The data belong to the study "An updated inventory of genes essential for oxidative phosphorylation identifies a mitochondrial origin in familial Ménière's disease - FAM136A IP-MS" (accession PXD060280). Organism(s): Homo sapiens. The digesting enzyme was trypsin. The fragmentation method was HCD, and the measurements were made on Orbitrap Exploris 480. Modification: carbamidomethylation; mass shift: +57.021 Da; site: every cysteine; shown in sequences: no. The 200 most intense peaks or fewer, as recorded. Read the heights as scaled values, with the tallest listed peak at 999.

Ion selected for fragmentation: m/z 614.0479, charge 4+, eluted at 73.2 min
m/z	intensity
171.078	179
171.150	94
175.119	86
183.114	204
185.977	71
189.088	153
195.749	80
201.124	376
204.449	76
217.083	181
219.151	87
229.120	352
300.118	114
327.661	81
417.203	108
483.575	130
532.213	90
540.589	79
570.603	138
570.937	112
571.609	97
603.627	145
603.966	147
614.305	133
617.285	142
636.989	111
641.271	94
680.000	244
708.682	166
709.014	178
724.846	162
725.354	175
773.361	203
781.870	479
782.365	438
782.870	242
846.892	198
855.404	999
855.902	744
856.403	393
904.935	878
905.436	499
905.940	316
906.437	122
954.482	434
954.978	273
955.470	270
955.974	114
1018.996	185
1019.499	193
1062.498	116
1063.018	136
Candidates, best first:
  LDTSEVVFNSKEQGSWGREER, 99%
Formula: C104H161N31O38 | Calculated monoisotopic mass: 2452.1619 Da | Error: +0.3 ppm | Explained intensity: 82% | Bond coverage: 10 of 20
Marked peaks: internal TS-H2O at 171.078, y1 at 175.119, internal TS at 189.088, a2 at 201.124, internal DT at 217.083, b2 at 229.120, b4 at 417.203, y12(3+) at 483.575, y14(3+) at 570.603, y14(3+)+i at 570.937, y15(3+) at 603.627, y15(3+)+i at 603.966, y10(2+) at 617.285, y18(3+) at 708.682, y18(3+)+i at 709.014, y12(2+) at 724.846, y12(2+)+i at 725.354, y13-NH3(2+) at 773.361, y13(2+) at 781.870, y13(2+)+i at 782.365, y13(2+)+2i at 782.870, y14-NH3(2+) at 846.892, y14(2+) at 855.404, y14(2+)+i at 855.902, y14(2+)+2i at 856.403, y15(2+) at 904.935, y15(2+)+i at 905.436, y15(2+)+2i at 905.940, y15(2+)+3i at 906.437, y16(2+) at 954.482, y16(2+)+i at 954.978, y17(2+) at 1018.996, y17(2+)+i at 1019.499, y18(2+) at 1062.498